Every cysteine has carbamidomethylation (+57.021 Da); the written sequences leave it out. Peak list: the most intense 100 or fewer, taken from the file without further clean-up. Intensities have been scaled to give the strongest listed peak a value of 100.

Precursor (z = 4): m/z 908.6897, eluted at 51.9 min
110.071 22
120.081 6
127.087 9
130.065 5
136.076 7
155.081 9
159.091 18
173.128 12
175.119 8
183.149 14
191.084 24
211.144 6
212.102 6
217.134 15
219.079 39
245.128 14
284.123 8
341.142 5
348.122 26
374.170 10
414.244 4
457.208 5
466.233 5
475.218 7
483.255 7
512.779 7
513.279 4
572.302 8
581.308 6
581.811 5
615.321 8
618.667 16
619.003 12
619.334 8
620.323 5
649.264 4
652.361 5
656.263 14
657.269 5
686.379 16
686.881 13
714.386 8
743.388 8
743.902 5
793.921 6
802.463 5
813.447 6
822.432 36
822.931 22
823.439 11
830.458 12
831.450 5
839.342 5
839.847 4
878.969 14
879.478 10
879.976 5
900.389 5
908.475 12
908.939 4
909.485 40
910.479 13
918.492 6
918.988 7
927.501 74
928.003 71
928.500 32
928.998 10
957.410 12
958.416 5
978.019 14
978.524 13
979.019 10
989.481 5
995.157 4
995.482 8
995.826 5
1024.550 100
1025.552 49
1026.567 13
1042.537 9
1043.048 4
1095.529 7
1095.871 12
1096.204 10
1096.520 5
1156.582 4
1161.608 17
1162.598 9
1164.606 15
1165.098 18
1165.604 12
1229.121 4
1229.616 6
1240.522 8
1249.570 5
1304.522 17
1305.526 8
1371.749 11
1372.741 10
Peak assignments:
mz,ion
110.071,immonium H
120.081,immonium F
136.076,immonium Y
155.081,b2-CH4SO+
175.119,y1+
183.149,PL-CO internal
191.084,a2+
211.144,PL internal
212.102,NP internal
217.134,PF-CO internal
219.079,b2+
245.128,PF internal
284.123,b3-CH4SO+
341.142,b4-CH4SO+
348.122,b3+
374.170,FPE internal
414.244,y4+
475.218,PFET internal
483.255,PLGTN internal
512.779,y10++
513.279,y10++ M+1
572.302,y11-H2O++
581.308,y11++
581.811,y11++ M+1
615.321,y6+
618.667,y18+++
619.003,y18+++ M+1
619.334,y18+++ M+2
649.264,b6+
652.361,y19+++
656.263,PEHYE internal
657.269,PEHYE internal M+1
686.379,y13++
686.881,y13++ M+1
714.386,y7+
743.388,y14++
793.921,y15++
813.447,y8+
822.432,y16++
822.931,y16++ M+1
823.439,y16++ M+2
839.342,b14++
839.847,b14++ M+1
878.969,y17++
879.478,y17++ M+1
879.976,y17++ M+2
918.492,y18-H2O++
918.988,y18-NH3++
927.501,y9+
928.500,y9+ M+1
978.019,y19++
978.524,y19++ M+1
979.019,y19++ M+2
995.157,y27+++
995.482,y27+++ M+1
1024.550,y10+
1025.552,y10+ M+1
1042.537,y20++
1043.048,y20++ M+1
1095.529,y30+++
1095.871,y30+++ M+1
1096.204,y30+++ M+2
1161.608,y11+
1164.606,y22++
1165.098,y22++ M+1
1165.604,y22++ M+2
1229.121,y23++
1229.616,y23++ M+1
1240.522,b11-CH4SO+
1304.522,b11+
1305.526,b11+ M+1
1371.749,y13+
1372.741,y13+ M+1
Best candidate: M[+15.9949]AEGPFPEHYEPFETPLGTNPLHPNVVSNPAAR
How sure: 99%
Elemental formula: C163H239N43O50S
Monoisotopic mass: 3630.7202 Da
Precursor mass error: +2.6 ppm
Bonds covered: 21 of 32
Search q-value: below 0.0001
Observed mass: 3630.730 Da
Stretches of unproven order: M1-A2, G4-F6, P7-Y10, P12-F13, P21-L22, S28-N29, P30-A32

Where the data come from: Proteins were subjected to digestion with trypsin. For these measurements the instrument was Q Exactive and fragmentation was done by HCD.